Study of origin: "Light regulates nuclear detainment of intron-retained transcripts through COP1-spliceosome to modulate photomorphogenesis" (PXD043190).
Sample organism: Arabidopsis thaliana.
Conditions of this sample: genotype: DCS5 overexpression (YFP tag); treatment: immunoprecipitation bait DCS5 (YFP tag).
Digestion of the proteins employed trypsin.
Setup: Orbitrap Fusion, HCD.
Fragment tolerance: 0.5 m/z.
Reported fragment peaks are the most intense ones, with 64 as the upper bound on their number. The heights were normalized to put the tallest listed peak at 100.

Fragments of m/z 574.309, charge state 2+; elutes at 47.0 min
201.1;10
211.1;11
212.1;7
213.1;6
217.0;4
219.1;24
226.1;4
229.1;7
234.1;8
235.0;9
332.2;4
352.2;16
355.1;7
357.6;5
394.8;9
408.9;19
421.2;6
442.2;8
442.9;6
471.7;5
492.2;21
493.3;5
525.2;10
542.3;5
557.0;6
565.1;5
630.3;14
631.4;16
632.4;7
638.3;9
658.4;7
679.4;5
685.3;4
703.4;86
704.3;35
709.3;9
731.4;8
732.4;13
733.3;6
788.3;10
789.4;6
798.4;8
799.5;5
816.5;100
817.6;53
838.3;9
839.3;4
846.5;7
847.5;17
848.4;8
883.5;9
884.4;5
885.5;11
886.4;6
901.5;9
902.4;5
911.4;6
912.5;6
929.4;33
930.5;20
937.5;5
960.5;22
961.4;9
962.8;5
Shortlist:
* HPDAAPNLIVT: 0.99
Modified residues: none
Ions assigned: 219.1 (y2), 235.0 (b2), 421.2 (b4), 492.2 (b5), 703.4 (b7), 352.2 (b7²⁺), 816.5 (b8), 408.9 (b8²⁺), 929.4 (b9), 201.1 (y2-H2O), 542.3 (y5-NH3), 638.3 (y6-H2O), 685.3 (b7-H2O), 911.4 (b9-H2O), 901.5 (a9), 493.3 (b5 isotope), 704.3 (b7 isotope), 817.6 (b8 isotope), 930.5 (b9 isotope)